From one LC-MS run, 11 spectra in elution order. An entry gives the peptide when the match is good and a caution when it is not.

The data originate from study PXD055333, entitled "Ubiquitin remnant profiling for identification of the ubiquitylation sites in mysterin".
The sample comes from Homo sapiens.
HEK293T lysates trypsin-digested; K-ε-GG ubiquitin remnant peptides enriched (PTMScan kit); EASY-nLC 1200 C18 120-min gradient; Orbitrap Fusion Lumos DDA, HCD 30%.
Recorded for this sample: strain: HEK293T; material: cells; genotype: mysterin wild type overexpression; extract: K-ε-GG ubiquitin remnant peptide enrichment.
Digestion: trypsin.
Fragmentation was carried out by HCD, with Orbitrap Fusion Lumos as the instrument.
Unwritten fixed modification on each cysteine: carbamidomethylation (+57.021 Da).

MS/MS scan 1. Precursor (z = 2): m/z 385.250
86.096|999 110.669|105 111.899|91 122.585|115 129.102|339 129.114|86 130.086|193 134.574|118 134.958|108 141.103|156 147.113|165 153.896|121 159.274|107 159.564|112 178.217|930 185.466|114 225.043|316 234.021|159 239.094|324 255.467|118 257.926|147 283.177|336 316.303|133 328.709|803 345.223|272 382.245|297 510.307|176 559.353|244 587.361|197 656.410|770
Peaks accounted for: no assignments
Candidate peptides: no confident match

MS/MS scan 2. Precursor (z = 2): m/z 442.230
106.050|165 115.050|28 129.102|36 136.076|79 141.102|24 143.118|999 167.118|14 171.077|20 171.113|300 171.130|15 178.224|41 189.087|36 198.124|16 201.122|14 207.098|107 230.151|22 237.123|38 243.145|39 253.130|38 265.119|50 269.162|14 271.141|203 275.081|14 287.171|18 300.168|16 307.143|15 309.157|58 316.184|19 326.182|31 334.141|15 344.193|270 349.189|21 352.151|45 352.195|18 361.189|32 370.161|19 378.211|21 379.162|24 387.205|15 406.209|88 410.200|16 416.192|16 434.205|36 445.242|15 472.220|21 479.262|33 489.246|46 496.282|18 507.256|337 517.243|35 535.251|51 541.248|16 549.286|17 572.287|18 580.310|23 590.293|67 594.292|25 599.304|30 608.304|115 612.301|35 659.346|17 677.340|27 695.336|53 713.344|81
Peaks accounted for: no assignments
Candidate peptides: no confident match

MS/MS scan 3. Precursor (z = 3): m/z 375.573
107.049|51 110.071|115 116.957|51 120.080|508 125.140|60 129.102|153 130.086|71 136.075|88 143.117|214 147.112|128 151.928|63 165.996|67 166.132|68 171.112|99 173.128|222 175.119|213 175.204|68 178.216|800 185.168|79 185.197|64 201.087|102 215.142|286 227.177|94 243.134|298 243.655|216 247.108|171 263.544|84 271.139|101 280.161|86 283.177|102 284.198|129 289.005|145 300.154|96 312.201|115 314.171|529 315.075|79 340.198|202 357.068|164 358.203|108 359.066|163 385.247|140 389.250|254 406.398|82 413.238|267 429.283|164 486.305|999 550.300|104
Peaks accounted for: no assignments
Candidate peptides: not identified

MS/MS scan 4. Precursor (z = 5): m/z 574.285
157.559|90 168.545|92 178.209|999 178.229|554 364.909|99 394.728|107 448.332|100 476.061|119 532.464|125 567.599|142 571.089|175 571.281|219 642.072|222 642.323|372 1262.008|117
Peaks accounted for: no assignments
Candidate peptides: no peptide assigned

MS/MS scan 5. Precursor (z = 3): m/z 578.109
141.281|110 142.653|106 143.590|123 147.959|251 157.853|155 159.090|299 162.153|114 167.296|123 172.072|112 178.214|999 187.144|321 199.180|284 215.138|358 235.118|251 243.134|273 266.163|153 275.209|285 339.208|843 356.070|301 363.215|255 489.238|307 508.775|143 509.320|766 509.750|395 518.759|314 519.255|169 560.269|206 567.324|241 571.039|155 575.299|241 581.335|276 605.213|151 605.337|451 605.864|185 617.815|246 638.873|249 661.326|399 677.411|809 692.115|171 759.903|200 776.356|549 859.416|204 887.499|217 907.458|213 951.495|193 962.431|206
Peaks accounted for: no assignments
Candidate peptides: unidentified

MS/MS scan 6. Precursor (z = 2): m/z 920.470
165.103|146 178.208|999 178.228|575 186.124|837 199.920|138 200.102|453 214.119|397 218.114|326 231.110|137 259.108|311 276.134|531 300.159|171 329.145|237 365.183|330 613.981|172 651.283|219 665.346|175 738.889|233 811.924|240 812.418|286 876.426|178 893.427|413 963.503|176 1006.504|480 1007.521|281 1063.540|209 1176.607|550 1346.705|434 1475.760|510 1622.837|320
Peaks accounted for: no assignments
Candidate peptides: no reliable match

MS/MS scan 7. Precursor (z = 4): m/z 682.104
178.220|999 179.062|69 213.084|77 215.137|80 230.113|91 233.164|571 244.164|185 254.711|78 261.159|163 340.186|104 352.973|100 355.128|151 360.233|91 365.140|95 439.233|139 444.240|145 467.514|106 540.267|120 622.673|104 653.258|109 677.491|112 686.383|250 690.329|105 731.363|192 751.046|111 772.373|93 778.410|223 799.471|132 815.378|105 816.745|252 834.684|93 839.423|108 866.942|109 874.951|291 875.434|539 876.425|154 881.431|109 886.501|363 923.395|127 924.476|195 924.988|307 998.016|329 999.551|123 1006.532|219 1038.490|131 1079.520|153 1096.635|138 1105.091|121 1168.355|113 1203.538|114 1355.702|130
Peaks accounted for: no assignments
Candidate peptides: unknown

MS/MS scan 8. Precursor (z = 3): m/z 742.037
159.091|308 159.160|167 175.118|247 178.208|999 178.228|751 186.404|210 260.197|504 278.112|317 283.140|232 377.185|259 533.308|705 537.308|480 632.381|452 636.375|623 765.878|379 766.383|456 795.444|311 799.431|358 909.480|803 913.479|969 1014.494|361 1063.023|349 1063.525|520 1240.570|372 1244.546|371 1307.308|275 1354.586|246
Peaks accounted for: no assignments
Candidate peptides: no peptide assigned

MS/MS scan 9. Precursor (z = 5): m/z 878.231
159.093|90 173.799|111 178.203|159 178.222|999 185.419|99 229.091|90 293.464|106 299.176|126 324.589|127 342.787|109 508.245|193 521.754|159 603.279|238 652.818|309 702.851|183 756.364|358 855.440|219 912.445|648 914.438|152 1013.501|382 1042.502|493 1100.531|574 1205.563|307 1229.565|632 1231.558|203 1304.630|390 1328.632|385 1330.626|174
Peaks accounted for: no assignments
Candidate peptides: unassigned

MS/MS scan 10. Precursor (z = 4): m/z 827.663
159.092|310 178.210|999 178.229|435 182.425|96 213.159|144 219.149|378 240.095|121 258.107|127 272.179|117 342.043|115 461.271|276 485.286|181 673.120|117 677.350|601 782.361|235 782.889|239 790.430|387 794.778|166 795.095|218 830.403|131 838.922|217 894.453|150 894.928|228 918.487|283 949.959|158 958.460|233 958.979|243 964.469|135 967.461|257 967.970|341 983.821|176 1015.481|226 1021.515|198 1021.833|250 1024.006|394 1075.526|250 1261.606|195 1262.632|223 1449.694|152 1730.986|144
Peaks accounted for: no assignments
Candidate peptides: none found

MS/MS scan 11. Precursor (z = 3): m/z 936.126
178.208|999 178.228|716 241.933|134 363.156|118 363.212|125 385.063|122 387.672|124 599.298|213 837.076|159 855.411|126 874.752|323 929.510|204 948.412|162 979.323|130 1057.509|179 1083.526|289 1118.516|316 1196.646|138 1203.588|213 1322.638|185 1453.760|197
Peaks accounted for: no assignments
Candidate peptides: unidentified